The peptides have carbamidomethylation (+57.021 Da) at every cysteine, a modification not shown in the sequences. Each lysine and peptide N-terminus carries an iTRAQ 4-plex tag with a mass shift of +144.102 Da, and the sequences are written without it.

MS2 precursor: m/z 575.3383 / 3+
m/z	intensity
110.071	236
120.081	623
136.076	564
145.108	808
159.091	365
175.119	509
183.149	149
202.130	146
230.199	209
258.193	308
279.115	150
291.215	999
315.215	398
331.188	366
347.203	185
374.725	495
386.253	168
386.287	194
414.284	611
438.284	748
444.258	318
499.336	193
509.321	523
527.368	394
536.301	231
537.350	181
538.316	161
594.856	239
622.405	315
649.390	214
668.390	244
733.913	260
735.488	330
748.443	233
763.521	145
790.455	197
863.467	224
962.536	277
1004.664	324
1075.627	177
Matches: {"IMFLLVDKETAR": "high"}
Calculated mass: 1722.9946 Da; Precursor mass error: -0.9 ppm; Cleavages seen: 9 of 11; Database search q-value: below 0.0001
Explained peaks:
110.071	236	none
120.081	623	imm F
136.076	564	none
145.108	808	intact tag
159.091	365	none
175.119	509	y1
183.149	149	none
202.130	146	none
230.199	209	a1
258.193	308	b1
279.115	150	none
291.215	999	none
315.215	398	none
331.188	366	none
347.203	185	y3
374.725	495	y5++
386.253	168	none
386.287	194	none
414.284	611	none
438.284	748	none
444.258	318	none
499.336	193	none
509.321	523	none
527.368	394	none
536.301	231	b3
537.350	181	none
538.316	161	y8++
594.856	239	y9++
622.405	315	none
649.390	214	b4
668.390	244	y10++
733.913	260	y11++
735.488	330	none
748.443	233	y5
763.521	145	none
790.455	197	none
863.467	224	y6
962.536	277	y7
1004.664	324	none
1075.627	177	y8

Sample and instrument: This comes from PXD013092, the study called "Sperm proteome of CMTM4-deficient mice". Source organism: Mus musculus. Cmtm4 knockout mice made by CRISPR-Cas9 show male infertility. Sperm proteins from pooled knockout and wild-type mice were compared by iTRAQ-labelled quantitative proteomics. Recorded for this sample: material: sperm; itraq mix: Cmtm4 knockout and wild type. The digestion used trypsin. The instrument in this experiment was Q Exactive.